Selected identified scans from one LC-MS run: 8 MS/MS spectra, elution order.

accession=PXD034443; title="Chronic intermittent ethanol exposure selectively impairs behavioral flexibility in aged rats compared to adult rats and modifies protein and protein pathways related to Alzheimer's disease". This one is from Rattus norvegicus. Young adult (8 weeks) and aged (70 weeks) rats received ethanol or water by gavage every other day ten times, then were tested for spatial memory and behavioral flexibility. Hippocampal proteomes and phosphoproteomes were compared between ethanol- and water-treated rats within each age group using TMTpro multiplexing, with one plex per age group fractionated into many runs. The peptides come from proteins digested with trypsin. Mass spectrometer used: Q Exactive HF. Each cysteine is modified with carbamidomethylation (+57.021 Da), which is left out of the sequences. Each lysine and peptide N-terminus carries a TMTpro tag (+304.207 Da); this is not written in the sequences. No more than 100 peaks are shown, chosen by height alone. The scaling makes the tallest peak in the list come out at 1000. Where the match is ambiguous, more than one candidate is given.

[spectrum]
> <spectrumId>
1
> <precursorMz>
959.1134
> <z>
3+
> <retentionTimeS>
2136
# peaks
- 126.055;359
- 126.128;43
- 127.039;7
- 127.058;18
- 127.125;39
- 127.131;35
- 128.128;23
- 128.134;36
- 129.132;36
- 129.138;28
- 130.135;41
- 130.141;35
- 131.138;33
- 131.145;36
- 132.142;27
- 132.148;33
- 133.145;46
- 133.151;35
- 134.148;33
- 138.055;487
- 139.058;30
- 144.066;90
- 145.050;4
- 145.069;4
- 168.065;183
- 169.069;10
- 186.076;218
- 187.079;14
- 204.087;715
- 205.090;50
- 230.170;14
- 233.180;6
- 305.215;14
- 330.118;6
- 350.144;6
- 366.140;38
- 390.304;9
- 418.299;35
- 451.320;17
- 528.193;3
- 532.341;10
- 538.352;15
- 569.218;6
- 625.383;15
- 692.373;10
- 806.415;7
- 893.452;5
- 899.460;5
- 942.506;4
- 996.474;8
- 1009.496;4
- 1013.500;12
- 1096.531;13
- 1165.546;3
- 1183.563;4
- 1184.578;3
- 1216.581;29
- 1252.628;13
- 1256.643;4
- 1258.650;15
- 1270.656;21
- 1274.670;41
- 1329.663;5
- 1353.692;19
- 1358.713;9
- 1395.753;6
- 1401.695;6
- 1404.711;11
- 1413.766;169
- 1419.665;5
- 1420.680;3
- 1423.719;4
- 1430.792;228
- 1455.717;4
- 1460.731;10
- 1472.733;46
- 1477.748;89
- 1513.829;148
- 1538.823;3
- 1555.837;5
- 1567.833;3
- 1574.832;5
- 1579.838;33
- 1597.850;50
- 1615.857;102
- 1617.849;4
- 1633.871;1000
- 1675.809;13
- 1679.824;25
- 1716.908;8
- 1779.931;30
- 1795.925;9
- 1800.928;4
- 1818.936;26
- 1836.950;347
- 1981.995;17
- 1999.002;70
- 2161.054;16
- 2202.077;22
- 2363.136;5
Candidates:
#1 INCN(HexNAc4Hex3Fuc1)SSK 90%
Modified residues: an N-glycan of composition HexNAc4Hex3Fuc1 on N4; Cleavages seen: 6 of 6
Fragment ions: 451.320 = y1 | 538.352 = y2 | 625.383 = y3 | 1013.500 = y6 | 418.299 = b1 | 532.341 = b2 | 692.373 = b3 | 138.055 = HexNAc fragment | 144.066 = HexNAc fragment | 168.065 = HexNAc-2H2O | 186.076 = HexNAc-H2O | 204.087 = HexNAc | 366.140 = HexHexNAc | 1430.792 = Y0 | 1633.871 = Y1 | 1779.931 = Y1+Fuc | 1836.950 = Y2 | 1999.002 = Y3 | 2161.054 = Y4 | 305.215 = whole tag | 126.128 = tag reporter | 127.125 = tag reporter | 127.131 = tag reporter | 128.128 = tag reporter | 128.134 = tag reporter | 129.132 = tag reporter | 129.138 = tag reporter | 130.135 = tag reporter | 130.141 = tag reporter | 131.138 = tag reporter | 131.145 = tag reporter | 132.142 = tag reporter | 132.148 = tag reporter | 133.145 = tag reporter | 133.151 = tag reporter | 134.148 = tag reporter | 139.058 = HexNAc fragment 13C | 145.069 = HexNAc fragment 13C | 169.069 = HexNAc-2H2O 13C | 187.079 = HexNAc-H2O 13C | 205.090 = HexNAc 13C

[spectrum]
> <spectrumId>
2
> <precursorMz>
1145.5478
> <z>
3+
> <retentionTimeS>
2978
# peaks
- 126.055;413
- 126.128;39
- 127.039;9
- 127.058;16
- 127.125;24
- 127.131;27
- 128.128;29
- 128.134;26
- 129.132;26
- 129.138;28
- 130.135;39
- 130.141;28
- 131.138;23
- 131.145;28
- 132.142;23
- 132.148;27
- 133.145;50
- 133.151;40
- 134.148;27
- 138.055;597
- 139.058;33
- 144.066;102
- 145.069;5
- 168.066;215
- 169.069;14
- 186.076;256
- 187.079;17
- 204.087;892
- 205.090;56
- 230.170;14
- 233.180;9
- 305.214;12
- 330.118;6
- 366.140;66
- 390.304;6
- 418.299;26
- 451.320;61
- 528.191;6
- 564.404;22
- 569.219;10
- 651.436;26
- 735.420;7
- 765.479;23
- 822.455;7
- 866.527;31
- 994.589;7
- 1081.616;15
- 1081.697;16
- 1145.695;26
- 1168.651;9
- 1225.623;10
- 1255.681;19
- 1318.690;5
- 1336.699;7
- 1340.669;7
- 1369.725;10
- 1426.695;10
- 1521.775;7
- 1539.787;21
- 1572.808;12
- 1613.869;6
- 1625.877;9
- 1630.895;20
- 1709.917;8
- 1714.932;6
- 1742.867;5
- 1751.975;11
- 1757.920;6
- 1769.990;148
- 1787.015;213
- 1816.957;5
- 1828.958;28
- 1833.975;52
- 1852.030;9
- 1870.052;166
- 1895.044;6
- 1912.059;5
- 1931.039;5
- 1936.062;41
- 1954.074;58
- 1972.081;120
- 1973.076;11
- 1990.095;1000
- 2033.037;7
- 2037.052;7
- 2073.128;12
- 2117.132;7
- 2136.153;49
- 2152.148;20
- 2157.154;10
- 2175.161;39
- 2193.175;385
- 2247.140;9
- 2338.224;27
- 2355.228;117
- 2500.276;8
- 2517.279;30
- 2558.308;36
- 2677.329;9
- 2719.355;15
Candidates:
#1 LN(HexNAc5Hex3Fuc1)SSSQTNSLK 90%
Modified residues: an N-glycan of composition HexNAc5Hex3Fuc1 on N2; Cleavages seen: 8 of 10; Protein match: Neuronal pentraxin-1 (Nptx1, P47971)
Fragment ions: 451.320 = y1 | 564.404 = y2 | 651.436 = y3 | 765.479 = y4 | 866.527 = y5 | 1081.616 = y7 | 1255.681 = y9 | 418.299 = b1 | 138.055 = HexNAc fragment | 144.066 = HexNAc fragment | 168.066 = HexNAc-2H2O | 186.076 = HexNAc-H2O | 204.087 = HexNAc | 366.140 = HexHexNAc | 1787.015 = Y0 | 1990.095 = Y1 | 2136.153 = Y1+Fuc | 2193.175 = Y2 | 2355.228 = Y3 | 2517.279 = Y4 | 305.214 = whole tag | 126.128 = tag reporter | 127.125 = tag reporter | 127.131 = tag reporter | 128.128 = tag reporter | 128.134 = tag reporter | 129.132 = tag reporter | 129.138 = tag reporter | 130.135 = tag reporter | 130.141 = tag reporter | 131.138 = tag reporter | 131.145 = tag reporter | 132.142 = tag reporter | 132.148 = tag reporter | 133.145 = tag reporter | 133.151 = tag reporter | 134.148 = tag reporter | 139.058 = HexNAc fragment 13C | 145.069 = HexNAc fragment 13C | 169.069 = HexNAc-2H2O 13C | 187.079 = HexNAc-H2O 13C | 205.090 = HexNAc 13C

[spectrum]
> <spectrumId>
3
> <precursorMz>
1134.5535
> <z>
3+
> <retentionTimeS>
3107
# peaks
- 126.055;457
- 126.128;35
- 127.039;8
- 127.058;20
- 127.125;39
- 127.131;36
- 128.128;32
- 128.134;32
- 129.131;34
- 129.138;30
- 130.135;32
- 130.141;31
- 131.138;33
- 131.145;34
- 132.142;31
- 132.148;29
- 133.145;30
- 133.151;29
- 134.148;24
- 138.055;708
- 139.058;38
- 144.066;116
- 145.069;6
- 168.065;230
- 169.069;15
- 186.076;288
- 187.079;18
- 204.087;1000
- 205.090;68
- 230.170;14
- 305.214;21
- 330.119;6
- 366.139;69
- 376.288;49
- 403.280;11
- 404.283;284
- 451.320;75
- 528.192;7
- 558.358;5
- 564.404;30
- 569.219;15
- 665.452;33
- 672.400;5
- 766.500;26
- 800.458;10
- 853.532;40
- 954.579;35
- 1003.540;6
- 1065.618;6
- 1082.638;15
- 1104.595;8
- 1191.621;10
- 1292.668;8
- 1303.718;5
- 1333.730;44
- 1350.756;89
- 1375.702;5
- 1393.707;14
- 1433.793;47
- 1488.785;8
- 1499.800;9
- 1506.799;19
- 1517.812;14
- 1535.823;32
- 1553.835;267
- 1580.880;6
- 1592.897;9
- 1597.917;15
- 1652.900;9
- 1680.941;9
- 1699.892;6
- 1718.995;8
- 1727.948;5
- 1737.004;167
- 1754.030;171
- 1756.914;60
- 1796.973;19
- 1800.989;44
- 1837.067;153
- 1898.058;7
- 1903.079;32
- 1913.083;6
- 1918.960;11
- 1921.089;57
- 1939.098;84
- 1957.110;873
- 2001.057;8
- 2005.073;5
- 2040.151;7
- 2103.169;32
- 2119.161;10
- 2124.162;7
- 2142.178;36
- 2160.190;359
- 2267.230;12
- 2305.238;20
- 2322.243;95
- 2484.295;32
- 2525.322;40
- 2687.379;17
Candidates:
#1 VPGN(HexNAc5Hex3Fuc1)QTSTTLK 90%
Modified residues: an N-glycan of composition HexNAc5Hex3Fuc1 on N4; Cleavages seen: 8 of 10
Fragment ions: 451.320 = y1 | 564.404 = y2 | 665.452 = y3 | 766.500 = y4 | 853.532 = y5 | 954.579 = y6 | 1082.638 = y7 | 1350.756 = y10 | 404.283 = b1 | 1333.730 = y10-NH3 | 376.288 = a1 | 138.055 = HexNAc fragment | 144.066 = HexNAc fragment | 168.065 = HexNAc-2H2O | 186.076 = HexNAc-H2O | 204.087 = HexNAc | 366.139 = HexHexNAc | 1754.030 = Y0 | 1957.110 = Y1 | 2103.169 = Y1+Fuc | 2160.190 = Y2 | 2322.243 = Y3 | 2484.295 = Y4 | 305.214 = whole tag | 126.128 = tag reporter | 127.125 = tag reporter | 127.131 = tag reporter | 128.128 = tag reporter | 128.134 = tag reporter | 129.131 = tag reporter | 129.138 = tag reporter | 130.135 = tag reporter | 130.141 = tag reporter | 131.138 = tag reporter | 131.145 = tag reporter | 132.142 = tag reporter | 132.148 = tag reporter | 133.145 = tag reporter | 133.151 = tag reporter | 134.148 = tag reporter | 139.058 = HexNAc fragment 13C | 145.069 = HexNAc fragment 13C | 169.069 = HexNAc-2H2O 13C | 187.079 = HexNAc-H2O 13C | 205.090 = HexNAc 13C

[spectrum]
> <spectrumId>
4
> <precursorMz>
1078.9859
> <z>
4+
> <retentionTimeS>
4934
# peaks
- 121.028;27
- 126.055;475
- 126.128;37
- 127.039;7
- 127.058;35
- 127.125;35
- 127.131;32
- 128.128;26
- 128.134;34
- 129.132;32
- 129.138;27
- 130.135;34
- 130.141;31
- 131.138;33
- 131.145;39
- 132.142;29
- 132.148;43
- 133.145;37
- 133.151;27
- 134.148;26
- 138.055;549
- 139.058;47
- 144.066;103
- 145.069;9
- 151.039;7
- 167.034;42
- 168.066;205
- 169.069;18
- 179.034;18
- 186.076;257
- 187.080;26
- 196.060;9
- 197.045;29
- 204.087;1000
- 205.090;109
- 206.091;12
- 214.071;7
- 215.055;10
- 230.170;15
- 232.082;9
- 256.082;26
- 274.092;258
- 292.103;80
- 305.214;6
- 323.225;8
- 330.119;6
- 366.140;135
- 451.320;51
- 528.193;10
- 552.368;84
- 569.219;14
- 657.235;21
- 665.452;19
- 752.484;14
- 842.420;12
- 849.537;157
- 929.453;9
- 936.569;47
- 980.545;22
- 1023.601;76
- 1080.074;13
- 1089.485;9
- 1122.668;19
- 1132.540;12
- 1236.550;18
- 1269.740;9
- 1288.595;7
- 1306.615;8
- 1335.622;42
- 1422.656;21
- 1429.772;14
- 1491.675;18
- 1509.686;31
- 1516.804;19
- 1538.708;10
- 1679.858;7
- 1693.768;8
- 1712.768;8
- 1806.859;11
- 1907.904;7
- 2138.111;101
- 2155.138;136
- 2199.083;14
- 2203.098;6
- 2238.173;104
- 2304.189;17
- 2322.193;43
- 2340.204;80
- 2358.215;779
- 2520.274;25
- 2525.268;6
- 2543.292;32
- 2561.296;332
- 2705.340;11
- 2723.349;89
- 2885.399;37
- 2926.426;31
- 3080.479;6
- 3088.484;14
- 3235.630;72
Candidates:
#1 GN(HexNAc6Hex4NeuAc1)YSCFVSSPSITK 90%
Modified residues: an N-glycan of composition HexNAc6Hex4NeuAc1 on N2; Cleavages seen: 10 of 13; Protein match: Contactin-1 (Cntn1, Q63198)
Fragment ions: 451.320 = y1 | 552.368 = y2 | 665.452 = y3 | 752.484 = y4 | 849.537 = y5 | 936.569 = y6 | 1023.601 = y7 | 1122.668 = y8 | 1429.772 = y10 | 1516.804 = y11 | 1132.540 = b7 | 138.055 = HexNAc fragment | 144.066 = HexNAc fragment | 168.066 = HexNAc-2H2O | 186.076 = HexNAc-H2O | 204.087 = HexNAc | 274.092 = NeuAc-H2O | 292.103 = NeuAc | 366.140 = HexHexNAc | 657.235 = HexHexNAcNeuAc | 2155.138 = Y0 | 2358.215 = Y1 | 2561.296 = Y2 | 2723.349 = Y3 | 2885.399 = Y4 | 305.214 = whole tag | 126.128 = tag reporter | 127.125 = tag reporter | 127.131 = tag reporter | 128.128 = tag reporter | 128.134 = tag reporter | 129.132 = tag reporter | 129.138 = tag reporter | 130.135 = tag reporter | 130.141 = tag reporter | 131.138 = tag reporter | 131.145 = tag reporter | 132.142 = tag reporter | 132.148 = tag reporter | 133.145 = tag reporter | 133.151 = tag reporter | 134.148 = tag reporter | 139.058 = HexNAc fragment 13C | 145.069 = HexNAc fragment 13C | 169.069 = HexNAc-2H2O 13C | 187.080 = HexNAc-H2O 13C | 205.090 = HexNAc 13C | 206.091 = HexNAc 13C2

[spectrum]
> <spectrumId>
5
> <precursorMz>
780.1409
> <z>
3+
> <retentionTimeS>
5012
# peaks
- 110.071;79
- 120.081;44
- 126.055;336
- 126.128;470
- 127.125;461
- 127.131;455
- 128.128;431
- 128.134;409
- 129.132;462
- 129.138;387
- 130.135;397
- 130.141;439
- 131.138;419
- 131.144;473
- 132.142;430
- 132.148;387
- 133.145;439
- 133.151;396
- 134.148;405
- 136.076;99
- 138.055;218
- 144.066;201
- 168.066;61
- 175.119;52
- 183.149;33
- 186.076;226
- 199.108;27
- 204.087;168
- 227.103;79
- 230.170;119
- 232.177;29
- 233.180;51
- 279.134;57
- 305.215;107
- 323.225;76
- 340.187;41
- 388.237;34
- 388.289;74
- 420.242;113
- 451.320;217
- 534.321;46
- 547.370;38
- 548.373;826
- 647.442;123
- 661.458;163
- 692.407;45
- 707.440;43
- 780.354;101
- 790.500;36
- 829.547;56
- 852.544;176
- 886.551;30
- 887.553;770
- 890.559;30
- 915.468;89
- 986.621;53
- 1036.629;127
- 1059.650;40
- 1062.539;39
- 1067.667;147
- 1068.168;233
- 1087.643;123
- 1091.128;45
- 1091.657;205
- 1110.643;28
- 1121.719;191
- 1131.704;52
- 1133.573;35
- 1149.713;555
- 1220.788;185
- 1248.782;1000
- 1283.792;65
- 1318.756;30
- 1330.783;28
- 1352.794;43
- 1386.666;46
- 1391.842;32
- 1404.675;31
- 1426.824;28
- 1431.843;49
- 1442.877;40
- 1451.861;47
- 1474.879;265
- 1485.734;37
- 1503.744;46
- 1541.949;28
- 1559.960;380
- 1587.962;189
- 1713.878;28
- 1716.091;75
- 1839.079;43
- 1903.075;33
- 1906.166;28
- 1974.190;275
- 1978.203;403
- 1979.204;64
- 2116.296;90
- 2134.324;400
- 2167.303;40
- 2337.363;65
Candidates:
#1 DKPS(O-HexNAc1)LVPELPK 90%
Modified residues: O-linked sugar of composition HexNAc1 on S4; Cleavages seen: 9 of 10; Protein match: Chondroitin sulfate proteoglycan 5 (Cspg5, Q9ERQ6)
Fragment ions: 451.320 = y1 | 548.373 = y2 | 661.458 = y3 | 790.500 = y4 | 887.553 = y5 | 986.621 = y6 | 1283.792 = y9 | 1716.091 = y10 | 420.242 = b1 | 852.544 = b2 | 1036.629 = b4 | 1149.713 = b5 | 1248.782 = b6 | 1474.879 = b8 | 1587.962 = b9 | 1131.704 = b5-H2O | 1121.719 = a5 | 1220.788 = a6 | 1559.960 = a9 | 138.055 = HexNAc fragment | 144.066 = HexNAc fragment | 168.066 = HexNAc-2H2O | 186.076 = HexNAc-H2O | 204.087 = HexNAc | 1068.168 = Y0(2+) | 199.108 = internal PE-CO | 227.103 = internal PE | 340.187 = internal PEL | 305.215 = whole tag | 126.128 = tag reporter | 127.125 = tag reporter | 127.131 = tag reporter | 128.128 = tag reporter | 128.134 = tag reporter | 129.132 = tag reporter | 129.138 = tag reporter | 130.135 = tag reporter | 130.141 = tag reporter | 131.138 = tag reporter | 131.144 = tag reporter | 132.142 = tag reporter | 132.148 = tag reporter | 133.145 = tag reporter | 133.151 = tag reporter | 134.148 = tag reporter

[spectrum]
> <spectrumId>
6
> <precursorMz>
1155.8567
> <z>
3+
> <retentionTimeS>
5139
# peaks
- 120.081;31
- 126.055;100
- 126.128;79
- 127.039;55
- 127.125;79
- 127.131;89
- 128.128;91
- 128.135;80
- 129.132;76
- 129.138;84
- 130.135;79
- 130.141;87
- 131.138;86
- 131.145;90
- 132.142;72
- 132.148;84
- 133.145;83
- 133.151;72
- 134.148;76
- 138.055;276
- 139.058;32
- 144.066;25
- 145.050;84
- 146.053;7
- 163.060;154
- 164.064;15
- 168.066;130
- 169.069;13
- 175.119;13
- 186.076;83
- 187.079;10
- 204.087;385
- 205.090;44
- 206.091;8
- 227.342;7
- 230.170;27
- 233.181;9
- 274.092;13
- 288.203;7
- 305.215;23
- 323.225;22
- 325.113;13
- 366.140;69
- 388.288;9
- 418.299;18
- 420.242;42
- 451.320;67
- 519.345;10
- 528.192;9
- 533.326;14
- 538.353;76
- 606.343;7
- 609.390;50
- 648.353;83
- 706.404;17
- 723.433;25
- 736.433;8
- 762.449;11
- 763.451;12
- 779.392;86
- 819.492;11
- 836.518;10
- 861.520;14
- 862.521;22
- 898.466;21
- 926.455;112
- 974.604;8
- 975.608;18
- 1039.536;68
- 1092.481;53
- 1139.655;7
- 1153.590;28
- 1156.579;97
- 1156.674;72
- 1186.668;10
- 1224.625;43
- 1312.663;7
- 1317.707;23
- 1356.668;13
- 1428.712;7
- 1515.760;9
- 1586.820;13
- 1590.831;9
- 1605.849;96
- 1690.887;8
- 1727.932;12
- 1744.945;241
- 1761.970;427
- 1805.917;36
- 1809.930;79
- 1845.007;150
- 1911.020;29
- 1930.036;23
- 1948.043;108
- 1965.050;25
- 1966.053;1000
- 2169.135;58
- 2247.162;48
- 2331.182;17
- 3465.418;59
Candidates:
#1 DLDMFIN(HexNAc2Hex8)ASK picked at isotope +1 90%
Modified residues: an N-glycan of composition HexNAc2Hex8 on N7; Cleavages seen: 9 of 9; Protein match: Attractin (Atrn, Q99J86)
Fragment ions: 451.320 = y1 | 538.353 = y2 | 609.390 = y3 | 723.433 = y4 | 836.518 = y5 | 420.242 = b1 | 533.326 = b2 | 648.353 = b3 | 779.392 = b4 | 926.455 = b5 | 1153.590 = b7 | 1224.625 = b8 | 706.404 = y4-NH3 | 819.492 = y5-NH3 | 898.466 = a5 | 138.055 = HexNAc fragment | 144.066 = HexNAc fragment | 168.066 = HexNAc-2H2O | 186.076 = HexNAc-H2O | 204.087 = HexNAc | 366.140 = HexHexNAc | 1761.970 = Y0 | 1965.050 = Y1 | 120.081 = immonium F | 305.215 = whole tag | 126.128 = tag reporter | 127.125 = tag reporter | 127.131 = tag reporter | 128.128 = tag reporter | 128.135 = tag reporter | 129.132 = tag reporter | 129.138 = tag reporter | 130.135 = tag reporter | 130.141 = tag reporter | 131.138 = tag reporter | 131.145 = tag reporter | 132.142 = tag reporter | 132.148 = tag reporter | 133.145 = tag reporter | 133.151 = tag reporter | 134.148 = tag reporter | 139.058 = HexNAc fragment 13C | 169.069 = HexNAc-2H2O 13C | 187.079 = HexNAc-H2O 13C | 205.090 = HexNAc 13C | 206.091 = HexNAc 13C2 | 1966.053 = Y1 13C

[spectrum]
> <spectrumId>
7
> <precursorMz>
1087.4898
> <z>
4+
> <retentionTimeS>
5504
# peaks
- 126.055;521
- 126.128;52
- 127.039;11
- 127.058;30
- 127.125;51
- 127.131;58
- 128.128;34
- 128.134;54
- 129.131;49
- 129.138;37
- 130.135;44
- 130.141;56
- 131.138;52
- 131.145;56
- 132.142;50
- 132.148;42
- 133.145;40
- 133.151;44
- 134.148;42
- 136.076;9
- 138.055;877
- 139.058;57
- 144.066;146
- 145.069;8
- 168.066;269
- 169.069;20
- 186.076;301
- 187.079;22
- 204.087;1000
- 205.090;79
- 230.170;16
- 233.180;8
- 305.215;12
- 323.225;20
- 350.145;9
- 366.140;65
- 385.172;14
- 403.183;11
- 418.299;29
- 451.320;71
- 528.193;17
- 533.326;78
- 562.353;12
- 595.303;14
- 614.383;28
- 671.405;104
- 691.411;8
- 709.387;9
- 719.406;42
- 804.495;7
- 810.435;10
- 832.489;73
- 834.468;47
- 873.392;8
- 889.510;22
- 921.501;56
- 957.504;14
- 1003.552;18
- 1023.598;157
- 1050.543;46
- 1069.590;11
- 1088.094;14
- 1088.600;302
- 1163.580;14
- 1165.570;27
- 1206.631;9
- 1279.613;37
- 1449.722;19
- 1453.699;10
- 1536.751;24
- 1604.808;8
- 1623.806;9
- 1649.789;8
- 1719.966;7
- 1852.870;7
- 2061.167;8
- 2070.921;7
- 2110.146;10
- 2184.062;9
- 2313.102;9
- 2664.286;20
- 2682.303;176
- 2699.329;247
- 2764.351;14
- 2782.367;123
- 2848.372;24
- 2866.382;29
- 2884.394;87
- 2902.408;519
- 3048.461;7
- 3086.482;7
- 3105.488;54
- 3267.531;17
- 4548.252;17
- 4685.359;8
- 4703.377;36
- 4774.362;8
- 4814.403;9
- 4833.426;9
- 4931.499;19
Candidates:
#1 LDWLGNCSGLNDESYGYK with an N-glycan of about 1648 Da, composition not settled 90%
Fragment ions: 451.320 = y1 | 614.383 = y2 | 671.405 = y3 | 834.468 = y4 | 921.501 = y5 | 1050.543 = y6 | 1165.570 = y7 | 1279.613 = y8 | 1449.722 = y10 | 1536.751 = y11 | 418.299 = b1 | 533.326 = b2 | 719.406 = b3 | 832.489 = b4 | 889.510 = b5 | 1003.552 = b6 | 1163.580 = b7 | 804.495 = a4 | 138.055 = HexNAc fragment | 144.066 = HexNAc fragment | 168.066 = HexNAc-2H2O | 186.076 = HexNAc-H2O | 204.087 = HexNAc | 366.140 = HexHexNAc | 528.193 = Hex2HexNAc | 2699.329 = Y0 | 2902.408 = Y1 | 3105.488 = Y2 | 3267.531 = Y3 | 305.215 = whole tag | 126.128 = tag reporter | 127.125 = tag reporter | 127.131 = tag reporter | 128.128 = tag reporter | 128.134 = tag reporter | 129.131 = tag reporter | 129.138 = tag reporter | 130.135 = tag reporter | 130.141 = tag reporter | 131.138 = tag reporter | 131.145 = tag reporter | 132.142 = tag reporter | 132.148 = tag reporter | 133.145 = tag reporter | 133.151 = tag reporter | 134.148 = tag reporter | 139.058 = HexNAc fragment 13C | 145.069 = HexNAc fragment 13C | 169.069 = HexNAc-2H2O 13C | 187.079 = HexNAc-H2O 13C | 205.090 = HexNAc 13C

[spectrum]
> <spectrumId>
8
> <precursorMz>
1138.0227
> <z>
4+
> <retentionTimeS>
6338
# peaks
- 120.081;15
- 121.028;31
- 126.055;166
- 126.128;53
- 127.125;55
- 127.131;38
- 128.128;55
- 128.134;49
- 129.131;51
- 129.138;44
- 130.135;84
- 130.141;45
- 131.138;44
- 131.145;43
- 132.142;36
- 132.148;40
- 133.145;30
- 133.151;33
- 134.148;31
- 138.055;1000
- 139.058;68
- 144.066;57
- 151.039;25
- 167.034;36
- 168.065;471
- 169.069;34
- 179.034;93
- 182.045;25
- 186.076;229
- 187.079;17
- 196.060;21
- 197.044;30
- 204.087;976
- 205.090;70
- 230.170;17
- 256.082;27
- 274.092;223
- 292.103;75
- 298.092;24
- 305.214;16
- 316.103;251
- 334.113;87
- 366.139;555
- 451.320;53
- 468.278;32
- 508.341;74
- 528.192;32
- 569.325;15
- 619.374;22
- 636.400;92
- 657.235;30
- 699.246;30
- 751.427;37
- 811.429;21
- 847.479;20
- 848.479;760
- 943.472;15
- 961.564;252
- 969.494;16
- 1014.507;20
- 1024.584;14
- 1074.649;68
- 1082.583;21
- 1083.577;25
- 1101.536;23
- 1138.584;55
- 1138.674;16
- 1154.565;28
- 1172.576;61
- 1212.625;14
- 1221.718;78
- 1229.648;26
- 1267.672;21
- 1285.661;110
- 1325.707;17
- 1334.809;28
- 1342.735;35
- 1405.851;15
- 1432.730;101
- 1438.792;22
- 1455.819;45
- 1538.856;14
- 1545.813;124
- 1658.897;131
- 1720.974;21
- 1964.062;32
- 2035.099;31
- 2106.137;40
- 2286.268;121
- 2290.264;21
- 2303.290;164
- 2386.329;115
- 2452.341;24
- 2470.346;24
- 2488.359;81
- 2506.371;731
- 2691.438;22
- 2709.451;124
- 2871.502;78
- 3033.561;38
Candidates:
#1 YTGN(HexNAc5Hex4NeuAc2)ASALFILPDQGK 90%
Modified residues: an N-glycan of composition HexNAc5Hex4NeuAc2 on N4; Cleavages seen: 13 of 15
Fragment ions: 451.320 = y1 | 508.341 = y2 | 636.400 = y3 | 751.427 = y4 | 848.479 = y5 | 961.564 = y6 | 1074.649 = y7 | 1221.718 = y8 | 1334.809 = y9 | 1405.851 = y10 | 468.278 = b1 | 569.325 = b2 | 811.429 = b5 | 969.494 = b7 | 1082.583 = b8 | 1229.648 = b9 | 1342.735 = b10 | 1455.819 = b11 | 619.374 = y3-NH3 | 1212.625 = b9-NH3 | 1325.707 = b10-NH3 | 1438.792 = b11-NH3 | 138.055 = HexNAc fragment | 144.066 = HexNAc fragment | 168.065 = HexNAc-2H2O | 186.076 = HexNAc-H2O | 204.087 = HexNAc | 274.092 = NeuAc-H2O | 292.103 = NeuAc | 366.139 = HexHexNAc | 528.192 = Hex2HexNAc | 657.235 = HexHexNAcNeuAc | 2303.290 = Y0 | 2506.371 = Y1 | 2709.451 = Y2 | 2871.502 = Y3 | 3033.561 = Y4 | 120.081 = immonium F | 305.214 = whole tag | 126.128 = tag reporter | 127.125 = tag reporter | 127.131 = tag reporter | 128.128 = tag reporter | 128.134 = tag reporter | 129.131 = tag reporter | 129.138 = tag reporter | 130.135 = tag reporter | 130.141 = tag reporter | 131.138 = tag reporter | 131.145 = tag reporter | 132.142 = tag reporter | 132.148 = tag reporter | 133.145 = tag reporter | 133.151 = tag reporter | 134.148 = tag reporter | 139.058 = HexNAc fragment 13C | 169.069 = HexNAc-2H2O 13C | 187.079 = HexNAc-H2O 13C | 205.090 = HexNAc 13C | 1083.577 = b8 13C